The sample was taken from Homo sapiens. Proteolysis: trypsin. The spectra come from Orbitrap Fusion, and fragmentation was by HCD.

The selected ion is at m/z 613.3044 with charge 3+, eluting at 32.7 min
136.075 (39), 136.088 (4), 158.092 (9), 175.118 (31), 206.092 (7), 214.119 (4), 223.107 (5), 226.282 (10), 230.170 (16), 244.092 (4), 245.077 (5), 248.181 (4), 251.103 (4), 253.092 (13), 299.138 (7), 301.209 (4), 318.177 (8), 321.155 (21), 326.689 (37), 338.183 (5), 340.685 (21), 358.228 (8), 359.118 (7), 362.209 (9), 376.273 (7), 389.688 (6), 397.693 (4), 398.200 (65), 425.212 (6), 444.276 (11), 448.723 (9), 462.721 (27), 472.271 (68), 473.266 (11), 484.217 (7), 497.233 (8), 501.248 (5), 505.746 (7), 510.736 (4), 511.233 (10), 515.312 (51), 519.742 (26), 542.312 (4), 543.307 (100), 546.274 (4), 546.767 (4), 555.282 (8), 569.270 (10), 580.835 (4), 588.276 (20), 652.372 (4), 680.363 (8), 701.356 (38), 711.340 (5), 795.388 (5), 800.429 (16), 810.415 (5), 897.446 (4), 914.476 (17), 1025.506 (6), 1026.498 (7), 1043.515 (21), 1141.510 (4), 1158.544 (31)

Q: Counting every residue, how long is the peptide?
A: Peptide length = 14 residues.

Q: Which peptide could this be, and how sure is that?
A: [+229.1629]-AGNAHDENVLSYYR
Probability: 99%
Could also be: -

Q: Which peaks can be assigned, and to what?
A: 175.118: y1 | 338.183: y2 | 501.248: y3 | 588.276: y4 | 701.356: y5 | 800.429: y6 | 914.476: y7 | 1043.515: y8 | 1158.544: y9 | 301.209: b1 | 358.228: b2 | 472.271: b3 | 543.307: b4 | 680.363: b5 | 340.685: b5 2+ | 795.388: b6 | 398.200: b6 2+ | 462.721: b7 2+ | 519.742: b8 2+ | 569.270: b9 2+ | 158.092: y1-NH3 | 321.155: y2-NH3 | 484.217: y3-NH3 | 897.446: y7-NH3 | 1025.506: y8-H2O | 1026.498: y8-NH3 | 1141.510: y9-NH3 | 389.688: b6-NH3 2+ | 510.736: b8-H2O 2+ | 511.233: b8-NH3 2+ | 444.276: a3 | 515.312: a4 | 652.372: a5 | 214.119: int NV | 223.107: int SY-CO | 244.092: int EN | 245.077: int DE | 251.103: int SY | 253.092: int HD | 359.118: int DEN | 136.075: immonium Y | 230.170: cleaved tag